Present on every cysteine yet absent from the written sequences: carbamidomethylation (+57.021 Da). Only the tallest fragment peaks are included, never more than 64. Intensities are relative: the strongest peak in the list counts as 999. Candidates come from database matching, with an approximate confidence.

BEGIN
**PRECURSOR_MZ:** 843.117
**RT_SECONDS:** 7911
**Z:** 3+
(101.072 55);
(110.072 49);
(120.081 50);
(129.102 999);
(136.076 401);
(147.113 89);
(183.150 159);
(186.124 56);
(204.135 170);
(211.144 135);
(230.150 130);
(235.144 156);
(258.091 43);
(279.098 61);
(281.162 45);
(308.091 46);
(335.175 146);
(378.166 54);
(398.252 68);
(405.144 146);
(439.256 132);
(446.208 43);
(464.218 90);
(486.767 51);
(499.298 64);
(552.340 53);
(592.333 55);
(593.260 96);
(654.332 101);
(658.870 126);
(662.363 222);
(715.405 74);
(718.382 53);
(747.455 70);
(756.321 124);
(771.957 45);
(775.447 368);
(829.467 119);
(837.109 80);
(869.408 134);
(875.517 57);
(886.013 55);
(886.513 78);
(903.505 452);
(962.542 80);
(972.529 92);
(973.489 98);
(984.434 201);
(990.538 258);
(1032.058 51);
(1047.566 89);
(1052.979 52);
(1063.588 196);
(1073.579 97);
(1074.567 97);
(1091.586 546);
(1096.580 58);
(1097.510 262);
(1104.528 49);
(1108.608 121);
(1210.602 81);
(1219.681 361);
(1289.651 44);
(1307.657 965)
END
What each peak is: 147.113 y_1 | 204.135 y_2 | 335.175 y_3 | 464.218 y_4 | 593.260 y_5 | 756.321 y_6 | 869.408 y_7 | 984.434 y_8 | 1097.510 y_9 | 1210.602 y_10 | 1307.657 y_11 | 654.332 y_11²⁺ | 718.382 y_12²⁺ | 398.252 b_3 | 499.298 b_4 | 662.363 b_5 | 775.447 b_6 | 903.505 b_7 | 990.538 b_8 | 1091.586 b_9 | 1219.681 b_10 | 658.870 b_11²⁺ | 715.405 b_12²⁺ | 771.957 b_13²⁺ | 829.467 b_14²⁺ | 886.013 b_15²⁺ | 1032.058 b_17²⁺ | 1096.580 b_18²⁺ | 129.102 y_1-H2O | 186.124 y_2-H2O | 446.208 y_4-H2O | 1289.651 y_11-H2O | 972.529 b_8-H2O | 486.767 b_8-H2O²⁺ | 1073.579 b_9-H2O | 1074.567 b_9-NH3 | 747.455 a_6 | 962.542 a_8 | 1063.588 a_9 | 837.109 p-NH3³⁺ | 183.150 internal PI-CO | 211.144 internal PI | 230.150 internal TK | 439.256 internal PIID | 552.340 internal PIIDL | 101.072 immonium Q | 136.076 immonium Y | 886.513 b_15²⁺ isotope
Peptide candidates:
1. RIQTYLQSTKPIIDLYEEMGK at M+1 [90%]
Modified residues: none
Formula: C113H184N28O35S
Calculated monoisotopic mass: 2525.3200 Da
Neutral mass: 2526.329 Da (M+1 peak)
Order taken from the database: R1-Q3

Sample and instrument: Sample: Homo sapiens. Conditions of this sample: material: stimulated saliva; extract: LysC and trypsin digest; method: nano-LC C18 reversed phase, Q Exactive HF, top12 DDA HCD. Proteins were subjected to digestion with trypsin. Frag. method: HCD.